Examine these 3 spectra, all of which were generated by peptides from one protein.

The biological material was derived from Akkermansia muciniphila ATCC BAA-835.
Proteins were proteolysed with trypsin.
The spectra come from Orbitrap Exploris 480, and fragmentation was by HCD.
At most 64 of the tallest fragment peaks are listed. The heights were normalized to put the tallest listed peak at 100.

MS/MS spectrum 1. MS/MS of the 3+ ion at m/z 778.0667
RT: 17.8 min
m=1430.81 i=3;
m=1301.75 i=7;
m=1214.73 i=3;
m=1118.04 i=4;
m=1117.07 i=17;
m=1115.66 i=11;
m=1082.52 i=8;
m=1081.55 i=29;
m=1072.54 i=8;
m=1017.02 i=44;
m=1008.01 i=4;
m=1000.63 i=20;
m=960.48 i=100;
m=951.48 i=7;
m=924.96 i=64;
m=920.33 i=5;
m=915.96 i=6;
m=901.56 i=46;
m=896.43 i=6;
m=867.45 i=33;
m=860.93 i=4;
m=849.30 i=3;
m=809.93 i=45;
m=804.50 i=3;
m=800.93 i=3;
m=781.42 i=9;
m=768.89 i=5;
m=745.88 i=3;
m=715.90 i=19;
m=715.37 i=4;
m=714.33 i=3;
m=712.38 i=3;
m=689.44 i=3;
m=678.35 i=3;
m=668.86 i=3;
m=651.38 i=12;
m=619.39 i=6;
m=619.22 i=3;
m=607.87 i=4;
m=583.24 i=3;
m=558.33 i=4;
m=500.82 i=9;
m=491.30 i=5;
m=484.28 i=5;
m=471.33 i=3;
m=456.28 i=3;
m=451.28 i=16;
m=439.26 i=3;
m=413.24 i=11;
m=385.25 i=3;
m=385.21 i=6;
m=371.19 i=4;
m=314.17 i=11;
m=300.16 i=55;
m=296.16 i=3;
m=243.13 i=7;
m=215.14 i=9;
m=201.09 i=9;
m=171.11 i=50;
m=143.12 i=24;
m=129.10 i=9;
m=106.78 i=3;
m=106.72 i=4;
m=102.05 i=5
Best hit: VAELADDGMESVDVPGKKTSRK
ID confidence: 99%
Peaks accounted for:
  491.30 y4
  619.39 y5
  804.50 y7
  901.56 y8
  451.28 y8^2+
  1000.63 y9
  500.82 y9^2+
  1115.66 y10
  558.33 y10^2+
  1214.73 y11
  607.87 y11^2+
  1301.75 y12
  651.38 y12^2+
  715.90 y13^2+
  781.42 y14^2+
  809.93 y15^2+
  867.45 y16^2+
  924.96 y17^2+
  960.48 y18^2+
  1017.02 y19^2+
  678.35 y19^3+
  1081.55 y20^2+
  1117.07 y21^2+
  171.11 b2
  300.16 b3
  413.24 b4
  484.28 b5
  714.33 b7
  129.10 y1-H2O
  800.93 y15-H2O^2+
  915.96 y17-H2O^2+
  951.48 y18-H2O^2+
  1008.01 y19-H2O^2+
  1072.54 y20-H2O^2+
  143.12 a2
  456.28 a5
  201.09 internal-AE
  215.14 internal-EL-CO
  243.13 internal-EL
  296.16 internal-AEL-H2O
  314.17 internal-AEL
  385.21 internal-AELA
  102.05 imm(E)

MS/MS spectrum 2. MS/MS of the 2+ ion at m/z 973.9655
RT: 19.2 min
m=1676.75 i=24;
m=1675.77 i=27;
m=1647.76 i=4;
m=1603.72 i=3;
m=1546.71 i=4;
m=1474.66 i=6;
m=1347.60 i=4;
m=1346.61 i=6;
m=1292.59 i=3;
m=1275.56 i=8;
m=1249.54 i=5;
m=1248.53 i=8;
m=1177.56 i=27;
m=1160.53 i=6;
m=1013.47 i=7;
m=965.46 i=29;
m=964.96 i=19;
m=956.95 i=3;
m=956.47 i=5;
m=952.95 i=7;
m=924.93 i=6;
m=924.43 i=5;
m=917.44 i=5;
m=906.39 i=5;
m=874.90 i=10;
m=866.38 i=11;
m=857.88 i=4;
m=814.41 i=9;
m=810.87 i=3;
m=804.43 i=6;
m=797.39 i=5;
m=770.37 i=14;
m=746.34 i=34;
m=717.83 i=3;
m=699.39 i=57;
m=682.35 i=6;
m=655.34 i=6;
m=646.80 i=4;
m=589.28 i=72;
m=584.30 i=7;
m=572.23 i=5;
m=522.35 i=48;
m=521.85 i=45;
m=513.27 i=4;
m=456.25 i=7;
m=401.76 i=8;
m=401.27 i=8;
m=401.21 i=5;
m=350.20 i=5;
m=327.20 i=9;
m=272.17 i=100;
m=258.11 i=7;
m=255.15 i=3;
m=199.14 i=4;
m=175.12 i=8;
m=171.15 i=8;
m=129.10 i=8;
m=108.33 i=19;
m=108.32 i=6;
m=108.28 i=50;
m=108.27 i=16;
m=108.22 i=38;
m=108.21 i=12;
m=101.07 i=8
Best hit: VVQEGAADFSEDAAREPR
ID confidence: 99%
Peaks accounted for:
  175.12 y1
  272.17 y2
  401.21 y3
  699.39 y6
  814.41 y7
  1177.56 y10
  589.28 y10^2+
  1292.59 y11
  646.80 y11^2+
  717.83 y13^2+
  746.34 y14^2+
  810.87 y15^2+
  874.90 y16^2+
  924.43 y17^2+
  199.14 b2
  327.20 b3
  456.25 b4
  513.27 b5
  584.30 b6
  655.34 b7
  770.37 b8
  917.44 b9
  1248.53 b12
  1546.71 b15
  1675.77 b16
  255.15 y2-NH3
  797.39 y7-NH3
  1013.47 y9-NH3
  1160.53 y10-NH3
  1275.56 y11-NH3
  1474.66 y14-NH3
  866.38 y16-NH3^2+
  171.15 a2
  1647.76 a16
  964.96 prec-H2O^2+
  965.46 prec-NH3^2+
  258.11 internal-QE
  101.07 imm(Q)
  924.93 y17^2+ M+1

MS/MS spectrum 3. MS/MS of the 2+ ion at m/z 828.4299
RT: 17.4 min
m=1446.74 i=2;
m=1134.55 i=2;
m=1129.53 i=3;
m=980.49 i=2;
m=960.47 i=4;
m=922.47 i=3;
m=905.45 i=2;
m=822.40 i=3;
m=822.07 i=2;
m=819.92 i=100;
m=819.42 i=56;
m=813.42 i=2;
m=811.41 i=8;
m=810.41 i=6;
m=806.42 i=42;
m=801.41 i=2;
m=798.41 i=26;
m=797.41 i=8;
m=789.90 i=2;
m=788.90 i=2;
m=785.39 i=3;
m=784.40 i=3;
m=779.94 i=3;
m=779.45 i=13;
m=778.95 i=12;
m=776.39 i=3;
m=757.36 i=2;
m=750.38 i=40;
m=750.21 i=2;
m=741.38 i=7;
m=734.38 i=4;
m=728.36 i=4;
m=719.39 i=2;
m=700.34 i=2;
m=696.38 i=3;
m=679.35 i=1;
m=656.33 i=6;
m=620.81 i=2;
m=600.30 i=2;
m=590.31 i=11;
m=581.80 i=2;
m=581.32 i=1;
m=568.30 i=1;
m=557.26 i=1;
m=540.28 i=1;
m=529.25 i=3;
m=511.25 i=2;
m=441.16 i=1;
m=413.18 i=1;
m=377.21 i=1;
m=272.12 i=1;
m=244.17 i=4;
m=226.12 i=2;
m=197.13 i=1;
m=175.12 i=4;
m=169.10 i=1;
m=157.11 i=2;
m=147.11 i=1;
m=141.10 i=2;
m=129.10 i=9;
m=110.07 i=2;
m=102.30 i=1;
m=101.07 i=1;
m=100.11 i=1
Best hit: ISFETRPERYTTR
ID confidence: 99%
Peaks accounted for:
  175.12 y1
  377.21 y3
  540.28 y4
  696.38 y5
  922.47 y7
  590.31 y9^2+
  728.36 y11^2+
  734.38 b6
  960.47 b8
  741.38 b12^2+
  157.11 y1-H2O
  679.35 y5-NH3
  905.45 y7-NH3
  581.32 y9-H2O^2+
  581.80 y9-NH3^2+
  813.42 b7-H2O
  819.42 prec-H2O^2+
  819.92 prec-NH3^2+

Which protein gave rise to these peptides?
Transcription termination factor Rho (rho, B2UQ10).

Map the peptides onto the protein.
VAELADDGMESVDVPGKKTSRK (63-84), VVQEGAADFSEDAAREPR (208-225), ISFETRPERYTTR (385-397).

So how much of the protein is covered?
8% (53 of 659 residues).